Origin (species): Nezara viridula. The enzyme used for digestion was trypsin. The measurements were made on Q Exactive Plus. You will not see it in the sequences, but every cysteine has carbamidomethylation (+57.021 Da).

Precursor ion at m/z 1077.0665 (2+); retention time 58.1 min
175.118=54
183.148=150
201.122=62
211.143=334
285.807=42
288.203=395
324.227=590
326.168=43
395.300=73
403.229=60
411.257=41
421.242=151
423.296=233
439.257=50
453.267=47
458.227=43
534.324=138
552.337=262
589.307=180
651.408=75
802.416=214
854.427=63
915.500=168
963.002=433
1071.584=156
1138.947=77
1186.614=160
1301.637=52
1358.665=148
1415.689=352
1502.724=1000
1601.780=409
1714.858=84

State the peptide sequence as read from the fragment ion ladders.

With m/z 1077.0665 and charge 2+, the precursor has a neutral mass of 2152.118 Da.

y ladder from the C-terminus, baseline water + proton = 19.018:
y1 175.118: +156.100 = R
y2 288.203: +113.085 = L/I
y3 403.229: +115.026 = D
y4 589.307: +186.078 = W
y6 802.416: +213.109 = possibly G + R, or N + V (order not shown)
y7 915.500: +113.084 = L/I
y(n) 1071.584: +156.084 = possibly R, or G + V (order not shown)
y(n) 1186.614: +115.030 = D
y(n) 1301.637: +115.023 = D
y(n) 1358.665: +57.028 = G
y(n) 1415.689: +57.024 = G
y(n) 1502.724: +87.035 = S
y(n) 1601.780: +99.056 = V
y(n) 1714.858: +113.078 = L/I
Intact peptide (MH+) less the final y ion: 438.27 = an unread stretch

b ions, from the N-terminus, starting at a proton (1.007):
b(n) 326.168: +325.161 = an unread stretch
b(n) 439.257: +113.089 = L/I
b(n) 552.337: +113.080 = L/I
b(n) 651.408: +99.071 = V

Putting the steps together: <325.161>LLVSGGDD<156.084>L<213.109>WDLR. This is not a full sequence. Leu and Ile weigh the same, so both are written L.

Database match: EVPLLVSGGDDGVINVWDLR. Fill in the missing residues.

325.161 Da is EVP, whose residues add up to 325.164.
156.084 Da is GV, whose residues add up to 156.090.
213.109 Da is NV, whose residues add up to 213.111.
Whole peptide: calculated 2152.116 Da, measured 2152.118.

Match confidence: firm
Marked peaks:
y1: 175.118
PL-CO internal: 183.148
a2: 201.122
PL internal: 211.143
y2: 288.203
PLL internal: 324.227
b3: 326.168
y3: 403.229
a4: 411.257
b4-H2O: 421.242
VPLL internal: 423.296
b4: 439.257
b5-H2O: 534.324
b5: 552.337
y4: 589.307
b6: 651.408
y6: 802.416
y7: 915.500
y18^2: 963.002
y9: 1071.584
y10: 1186.614
y11: 1301.637
y12: 1358.665
y13: 1415.689
y14: 1502.724
y15: 1601.780
y16: 1714.858